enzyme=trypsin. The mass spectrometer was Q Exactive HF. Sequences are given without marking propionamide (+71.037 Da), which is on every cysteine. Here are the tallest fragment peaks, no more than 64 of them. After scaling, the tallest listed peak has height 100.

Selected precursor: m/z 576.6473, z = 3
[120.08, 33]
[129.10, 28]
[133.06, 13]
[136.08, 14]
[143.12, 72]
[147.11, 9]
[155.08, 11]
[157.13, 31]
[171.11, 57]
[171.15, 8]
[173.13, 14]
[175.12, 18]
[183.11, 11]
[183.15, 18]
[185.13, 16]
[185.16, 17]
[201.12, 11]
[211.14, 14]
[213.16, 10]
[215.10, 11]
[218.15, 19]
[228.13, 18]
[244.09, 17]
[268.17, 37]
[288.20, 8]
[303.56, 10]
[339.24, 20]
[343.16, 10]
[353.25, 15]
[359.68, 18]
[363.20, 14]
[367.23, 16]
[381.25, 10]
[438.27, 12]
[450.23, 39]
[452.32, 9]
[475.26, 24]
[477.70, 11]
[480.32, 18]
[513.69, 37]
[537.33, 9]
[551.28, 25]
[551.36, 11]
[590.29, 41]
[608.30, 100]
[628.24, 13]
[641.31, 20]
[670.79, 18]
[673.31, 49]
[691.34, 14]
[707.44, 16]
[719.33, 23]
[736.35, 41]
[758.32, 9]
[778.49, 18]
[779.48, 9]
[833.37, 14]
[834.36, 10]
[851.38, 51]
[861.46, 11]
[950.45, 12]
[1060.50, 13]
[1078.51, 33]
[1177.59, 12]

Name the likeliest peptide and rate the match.
AVLGPLVGAVDQGTSSTR
Conf.: very high, 99%

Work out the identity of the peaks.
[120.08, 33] unassigned
[129.10, 28] unassigned
[133.06, 13] unassigned
[136.08, 14] unassigned
[143.12, 72] a2
[147.11, 9] unassigned
[155.08, 11] int GP
[157.13, 31] unassigned
[171.11, 57] b2
[171.15, 8] unassigned
[173.13, 14] unassigned
[175.12, 18] y1
[183.11, 11] unassigned
[183.15, 18] int PL-28
[185.13, 16] unassigned
[185.16, 17] int VL-28
[201.12, 11] unassigned
[211.14, 14] int PL
[213.16, 10] int VL
[215.10, 11] int VD
[218.15, 19] unassigned
[228.13, 18] int VGA
[244.09, 17] int DQ
[268.17, 37] int LGP
[288.20, 8] unassigned
[303.56, 10] unassigned
[339.24, 20] unassigned
[343.16, 10] int VDQ
[353.25, 15] unassigned
[359.68, 18] y7-18^2
[363.20, 14] y3
[367.23, 16] int VLGP
[381.25, 10] int LGPL
[438.27, 12] b5
[450.23, 39] y4
[452.32, 9] unassigned
[475.26, 24] unassigned
[477.70, 11] unassigned
[480.32, 18] unassigned
[513.69, 37] unassigned
[537.33, 9] int PLVGAV
[551.28, 25] y5
[551.36, 11] b6
[590.29, 41] y6-18
[608.30, 100] y6
[628.24, 13] unassigned
[641.31, 20] unassigned
[670.79, 18] unassigned
[673.31, 49] unassigned
[691.34, 14] unassigned
[707.44, 16] b8
[719.33, 23] y7-17
[736.35, 41] y7
[758.32, 9] unassigned
[778.49, 18] unassigned
[779.48, 9] unassigned
[833.37, 14] y8-18
[834.36, 10] y8-17
[851.38, 51] y8
[861.46, 11] unassigned
[950.45, 12] y9
[1060.50, 13] y11-18
[1078.51, 33] y11
[1177.59, 12] y12